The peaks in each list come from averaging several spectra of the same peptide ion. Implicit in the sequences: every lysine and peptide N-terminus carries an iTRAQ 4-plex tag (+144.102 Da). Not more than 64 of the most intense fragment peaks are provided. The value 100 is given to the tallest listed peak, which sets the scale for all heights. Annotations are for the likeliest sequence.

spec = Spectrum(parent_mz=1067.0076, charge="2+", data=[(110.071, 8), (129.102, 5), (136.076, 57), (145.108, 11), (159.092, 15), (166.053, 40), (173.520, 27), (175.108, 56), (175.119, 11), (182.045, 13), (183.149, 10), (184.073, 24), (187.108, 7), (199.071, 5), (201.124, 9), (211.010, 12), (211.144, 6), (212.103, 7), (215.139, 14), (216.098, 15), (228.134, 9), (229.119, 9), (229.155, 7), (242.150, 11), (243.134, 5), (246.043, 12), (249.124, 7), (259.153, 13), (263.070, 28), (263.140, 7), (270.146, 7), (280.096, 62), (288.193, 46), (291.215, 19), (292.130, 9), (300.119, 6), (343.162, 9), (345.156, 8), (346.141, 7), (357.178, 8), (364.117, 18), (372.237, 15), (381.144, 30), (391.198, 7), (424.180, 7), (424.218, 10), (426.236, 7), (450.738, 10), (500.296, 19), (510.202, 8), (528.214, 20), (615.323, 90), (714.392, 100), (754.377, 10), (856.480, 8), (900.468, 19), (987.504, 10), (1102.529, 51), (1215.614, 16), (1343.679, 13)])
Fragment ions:
166.053,y1
280.096,y2
381.144,y3
528.214,y4
259.153,b1
372.237,b2
500.296,b3
615.323,b4
714.392,b5
900.468,b6
987.504,b7
1102.529,b8
1215.614,b9
1343.679,b10
216.098,y2-CH4SO
263.070,y2-NH3
364.117,y3-NH3
510.202,y4-H2O
201.124,DI-CO internal
229.119,DI internal
242.150,IQ internal
249.124,FT internal
263.140,YV internal
292.130,QY internal
343.162,QDV internal
357.178,IQD internal
391.198,QYV internal
136.076,imm Y
159.092,imm W
145.108,intact tag
Match: NIQDVWSDIQYVFTNM[+15.9949]
Estimated confidence: 99%
Molecular formula: C93[13C]3H141N22[15N]O30S; Cleavages seen: 14 of 15; Residues whose order the peaks leave open: Y11-V12

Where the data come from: Sample: Plasmodium falciparum. For these spectra the fragmentation method was HCD.